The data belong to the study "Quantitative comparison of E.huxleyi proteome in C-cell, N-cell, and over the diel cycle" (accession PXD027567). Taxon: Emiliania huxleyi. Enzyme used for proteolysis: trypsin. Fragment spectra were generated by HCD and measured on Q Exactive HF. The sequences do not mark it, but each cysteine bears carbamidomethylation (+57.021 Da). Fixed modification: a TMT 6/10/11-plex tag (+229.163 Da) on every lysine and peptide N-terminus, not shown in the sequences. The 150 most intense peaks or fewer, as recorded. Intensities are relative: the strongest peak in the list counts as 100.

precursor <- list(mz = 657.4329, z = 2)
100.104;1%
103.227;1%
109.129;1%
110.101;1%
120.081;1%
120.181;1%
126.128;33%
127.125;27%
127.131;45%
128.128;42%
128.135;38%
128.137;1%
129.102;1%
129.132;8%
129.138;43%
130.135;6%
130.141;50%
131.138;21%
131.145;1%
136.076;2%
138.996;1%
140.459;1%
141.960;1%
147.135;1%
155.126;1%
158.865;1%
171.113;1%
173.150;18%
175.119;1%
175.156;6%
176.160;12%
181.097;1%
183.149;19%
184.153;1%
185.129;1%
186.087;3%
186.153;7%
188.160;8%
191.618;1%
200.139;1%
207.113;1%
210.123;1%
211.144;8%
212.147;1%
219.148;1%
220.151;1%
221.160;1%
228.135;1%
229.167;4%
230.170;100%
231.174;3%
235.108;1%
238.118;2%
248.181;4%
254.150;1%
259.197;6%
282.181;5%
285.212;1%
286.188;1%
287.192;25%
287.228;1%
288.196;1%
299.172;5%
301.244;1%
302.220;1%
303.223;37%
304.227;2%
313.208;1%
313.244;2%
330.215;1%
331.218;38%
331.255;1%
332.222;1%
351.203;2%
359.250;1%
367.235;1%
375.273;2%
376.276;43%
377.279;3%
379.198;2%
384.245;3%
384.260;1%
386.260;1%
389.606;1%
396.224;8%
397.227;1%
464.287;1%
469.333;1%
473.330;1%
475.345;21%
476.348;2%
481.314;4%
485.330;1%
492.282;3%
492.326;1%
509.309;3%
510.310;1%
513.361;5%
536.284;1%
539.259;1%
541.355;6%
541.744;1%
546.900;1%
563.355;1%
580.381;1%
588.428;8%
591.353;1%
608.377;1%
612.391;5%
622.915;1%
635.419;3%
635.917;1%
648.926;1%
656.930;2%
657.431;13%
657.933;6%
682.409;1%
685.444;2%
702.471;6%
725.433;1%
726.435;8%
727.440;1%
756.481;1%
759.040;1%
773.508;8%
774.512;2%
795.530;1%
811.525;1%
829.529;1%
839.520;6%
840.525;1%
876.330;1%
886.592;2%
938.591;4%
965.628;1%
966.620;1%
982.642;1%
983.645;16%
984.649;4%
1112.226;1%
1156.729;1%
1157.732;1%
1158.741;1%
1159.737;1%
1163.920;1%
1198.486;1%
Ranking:
- TPIANLVK (99%)
Modifications: only the fixed ones | Formula: C55[13C]8H110N12[15N]2O15 | Mass error: +2.2 ppm | Explained intensity: 82% | Bonds covered: 7 of 7 | Protein: Photosystem I P700 chlorophyll a apoprotein A2 (psaB, Q4G3F5) | Location: 685-692 | Protein's organism: Emiliania huxleyi | Precursor neutral mass: 1312.851 Da | Residues whose order the peaks leave open: none
Annotation: 126.13 = tag reporter, 127.13 = tag reporter, 127.13 = tag reporter, 128.13 = tag reporter, 128.14 = tag reporter, 128.14 = tag reporter, 129.13 = tag reporter, 129.14 = tag reporter, 130.14 = tag reporter, 130.14 = tag reporter, 131.14 = tag reporter, 131.15 = tag reporter, 183.15 = internal PI-CO, 184.15 = internal PI-CO 13C, 185.13 = internal IA, 186.09 = internal AN, 200.14 = internal NL-CO, 211.14 = internal PI, 212.15 = internal PI 13C, 228.14 = internal NL, 230.17 = cleaved tag, 231.17 = cleaved tag 13C, 282.18 = internal PIA, 299.17 = internal IAN, 303.22 = a1+, 304.23 = a1+ 13C, 331.22 = b1+, 332.22 = b1+ 13C, 359.25 = y1-NH3+, 376.28 = y1+, 377.28 = y1+ 13C, 396.22 = internal PIAN, 397.23 = internal PIAN 13C, 475.35 = y2+, 476.35 = y2+ 13C, 492.33 = y7++, 509.31 = internal PIANL, 510.31 = internal PIANL 13C, 513.36 = a3+, 541.36 = b3+, 588.43 = y3+, 608.38 = internal PIANLV, 612.39 = b4+, 657.43 = precursor++, 657.93 = precursor++ 13C, 685.44 = y4-NH3+, 702.47 = y4+, 726.44 = b5+, 727.44 = b5+ 13C, 756.48 = y5-NH3+, 773.51 = y5+, 774.51 = y5+ 13C, 811.53 = a6+, 839.52 = b6+, 840.53 = b6+ 13C, 886.59 = y6+, 938.59 = b7+, 983.65 = y7+, 984.65 = y7+ 13C